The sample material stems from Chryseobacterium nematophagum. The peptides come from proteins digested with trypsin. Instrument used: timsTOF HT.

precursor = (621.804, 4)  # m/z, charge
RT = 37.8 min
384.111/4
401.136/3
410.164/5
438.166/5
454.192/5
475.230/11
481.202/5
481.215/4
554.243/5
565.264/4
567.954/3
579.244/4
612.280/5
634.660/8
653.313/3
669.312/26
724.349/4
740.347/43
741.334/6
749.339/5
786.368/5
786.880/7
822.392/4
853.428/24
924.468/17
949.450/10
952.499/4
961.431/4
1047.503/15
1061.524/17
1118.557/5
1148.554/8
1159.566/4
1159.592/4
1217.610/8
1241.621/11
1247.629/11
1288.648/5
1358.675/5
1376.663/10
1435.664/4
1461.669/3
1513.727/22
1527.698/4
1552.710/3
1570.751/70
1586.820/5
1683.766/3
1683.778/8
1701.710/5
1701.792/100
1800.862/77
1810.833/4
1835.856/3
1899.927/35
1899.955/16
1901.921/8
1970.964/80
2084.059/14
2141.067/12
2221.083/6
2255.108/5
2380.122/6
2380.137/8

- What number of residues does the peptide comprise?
  24 amino acid residues.

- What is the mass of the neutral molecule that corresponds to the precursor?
  2483.187 Da, calculated as (m/z − 1.00728) × 4.

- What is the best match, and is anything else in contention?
  #1 NDNGLAVVMGHEVSHALAGHGNER [very strong, 99%]

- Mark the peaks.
  475.230 y4
612.280 y5
669.312 y6
740.347 y7
853.428 y8
924.468 y9
1061.524 y10
1148.554 y11
1247.629 y12
1376.663 y13
1513.727 y14
1570.751 y15
1701.792 y16
1800.862 y17
1899.927 y18
1970.964 y19
2084.059 y20
2141.067 y21
2255.108 y22
1683.778 y16-H2O
384.111 b4-NH3